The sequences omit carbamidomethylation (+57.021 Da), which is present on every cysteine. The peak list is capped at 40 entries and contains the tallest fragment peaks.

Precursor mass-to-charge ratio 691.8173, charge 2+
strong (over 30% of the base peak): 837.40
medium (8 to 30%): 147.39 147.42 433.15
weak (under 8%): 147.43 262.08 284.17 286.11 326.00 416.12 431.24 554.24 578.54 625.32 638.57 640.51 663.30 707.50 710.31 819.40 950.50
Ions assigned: 262.08 internal-NM(+15.99), 284.17 y2+, 286.11 b3+, 416.12 b4-NH3+, 431.24 y3+, 433.15 b4+, 554.24 internal-PN(+0.98)GHF, 625.32 y5+, 663.30 y11++, 837.40 y7+, 950.50 y8+
Call: GNNM(+15.99)IPN(+0.98)GHFHK
Estimated probability: 98%
Modified residues: oxidation on M4 and deamidation on N7
Elemental formula: C59H87N19O18S
Calculated monoisotopic mass: 1381.6197 Da
Mass error: +0.2 ppm
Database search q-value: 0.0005
Measured neutral mass: 1381.620 Da
Residues whose order the peaks leave open: P6-N7, G8-H9, H11-K12

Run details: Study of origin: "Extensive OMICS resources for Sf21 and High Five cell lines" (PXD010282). Species in the dataset: Spodoptera frugiperda and Trichoplusia ni. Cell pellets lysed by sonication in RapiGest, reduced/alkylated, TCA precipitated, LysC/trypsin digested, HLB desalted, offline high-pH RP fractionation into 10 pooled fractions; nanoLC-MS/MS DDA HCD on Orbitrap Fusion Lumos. The digesting enzyme was trypsin. Where isotope peaks gave a fragment's charge, it was converted to its singly charged m/z.